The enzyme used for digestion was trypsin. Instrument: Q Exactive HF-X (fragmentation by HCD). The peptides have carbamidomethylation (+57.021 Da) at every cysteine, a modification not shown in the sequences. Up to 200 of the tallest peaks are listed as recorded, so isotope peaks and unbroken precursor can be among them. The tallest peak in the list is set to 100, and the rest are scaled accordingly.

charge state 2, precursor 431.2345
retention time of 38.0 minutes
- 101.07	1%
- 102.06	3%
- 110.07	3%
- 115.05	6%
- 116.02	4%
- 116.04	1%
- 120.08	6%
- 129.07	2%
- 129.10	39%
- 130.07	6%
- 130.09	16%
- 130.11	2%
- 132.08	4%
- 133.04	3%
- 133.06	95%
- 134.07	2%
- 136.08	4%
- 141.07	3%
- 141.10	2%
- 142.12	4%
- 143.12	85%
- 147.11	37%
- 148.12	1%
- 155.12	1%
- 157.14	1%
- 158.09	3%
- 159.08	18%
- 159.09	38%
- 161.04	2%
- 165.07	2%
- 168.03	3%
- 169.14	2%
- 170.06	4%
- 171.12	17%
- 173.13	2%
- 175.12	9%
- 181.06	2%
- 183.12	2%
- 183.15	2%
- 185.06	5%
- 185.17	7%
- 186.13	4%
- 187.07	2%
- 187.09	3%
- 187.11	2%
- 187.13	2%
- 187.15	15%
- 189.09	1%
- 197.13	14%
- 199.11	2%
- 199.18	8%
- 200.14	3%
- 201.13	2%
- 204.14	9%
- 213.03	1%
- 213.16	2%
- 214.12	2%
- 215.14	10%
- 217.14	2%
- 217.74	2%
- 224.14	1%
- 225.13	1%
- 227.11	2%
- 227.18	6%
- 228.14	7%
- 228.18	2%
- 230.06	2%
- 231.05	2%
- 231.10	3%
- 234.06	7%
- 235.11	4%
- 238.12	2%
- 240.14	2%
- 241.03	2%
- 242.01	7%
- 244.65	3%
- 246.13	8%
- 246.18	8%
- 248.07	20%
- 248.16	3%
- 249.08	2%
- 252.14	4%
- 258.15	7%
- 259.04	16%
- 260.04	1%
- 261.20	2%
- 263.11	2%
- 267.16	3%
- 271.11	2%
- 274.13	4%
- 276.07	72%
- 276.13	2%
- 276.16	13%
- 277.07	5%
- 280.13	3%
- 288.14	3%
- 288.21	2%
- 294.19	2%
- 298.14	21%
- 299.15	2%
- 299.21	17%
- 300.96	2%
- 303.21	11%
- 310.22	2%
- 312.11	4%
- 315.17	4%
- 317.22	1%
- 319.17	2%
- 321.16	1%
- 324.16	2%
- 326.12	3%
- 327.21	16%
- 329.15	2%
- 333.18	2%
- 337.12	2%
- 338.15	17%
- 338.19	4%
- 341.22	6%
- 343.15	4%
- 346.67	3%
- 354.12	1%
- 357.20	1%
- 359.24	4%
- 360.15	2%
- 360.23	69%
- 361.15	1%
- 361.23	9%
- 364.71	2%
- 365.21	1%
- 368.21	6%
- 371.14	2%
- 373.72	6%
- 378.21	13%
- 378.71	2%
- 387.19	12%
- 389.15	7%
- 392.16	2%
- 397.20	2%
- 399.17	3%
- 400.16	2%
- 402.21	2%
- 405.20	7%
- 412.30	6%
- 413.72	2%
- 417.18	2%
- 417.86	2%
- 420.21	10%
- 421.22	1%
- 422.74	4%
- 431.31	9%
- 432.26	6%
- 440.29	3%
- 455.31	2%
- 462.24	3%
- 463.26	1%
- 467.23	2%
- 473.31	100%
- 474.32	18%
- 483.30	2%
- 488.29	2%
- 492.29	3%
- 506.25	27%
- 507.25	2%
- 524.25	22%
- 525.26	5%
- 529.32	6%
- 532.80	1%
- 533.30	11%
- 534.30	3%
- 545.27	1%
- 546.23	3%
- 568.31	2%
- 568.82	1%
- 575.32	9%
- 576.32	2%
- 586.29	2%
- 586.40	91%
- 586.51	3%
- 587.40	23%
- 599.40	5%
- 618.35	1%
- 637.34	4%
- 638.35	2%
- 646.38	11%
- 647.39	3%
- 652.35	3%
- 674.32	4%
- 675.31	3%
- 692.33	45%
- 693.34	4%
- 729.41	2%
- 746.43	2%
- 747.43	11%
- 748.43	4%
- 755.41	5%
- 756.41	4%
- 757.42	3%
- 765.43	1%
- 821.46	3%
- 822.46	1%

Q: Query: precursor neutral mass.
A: From (m/z − 1.00728) × 2 we get 860.454 Da.

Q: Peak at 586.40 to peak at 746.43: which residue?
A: Here the gap is 160.03, a match for cysteine (C) with carbamidomethylation with its residue mass of 160.03.

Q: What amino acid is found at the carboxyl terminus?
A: Lysine (K)

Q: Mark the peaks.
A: 147.11: y1, 246.18: y2, 303.21: y3, 360.23: y4, 473.31: y5, 586.40: y6, 746.43: y7, 373.72: y7++, 276.07: b2, 389.15: b3, 129.10: y1-H2O, 130.09: y1-NH3, 228.18: y2-H2O, 729.41: y7-NH3, 371.14: b3-H2O, 248.07: a2, 214.12: internal-GGV, 228.14: internal-IGG, 327.21: internal-IGGV, 341.22: internal-IIGG, 133.04: C(cam) immonium, 130.11: y1-H2O iso1, 148.12: y1 iso1, 249.08: a2 iso1, 277.07: b2 iso1, 361.23: y4 iso1, 474.32: y5 iso1, 587.40: y6 iso1

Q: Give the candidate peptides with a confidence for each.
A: DCIIGGVK (confidence 99%)
Likely also present: ITIISEGK (2+), giving 204.14: y2, 215.14: b2, 333.18: y3, 420.21: y4, 533.30: y5, 646.38: y6, 747.43: y7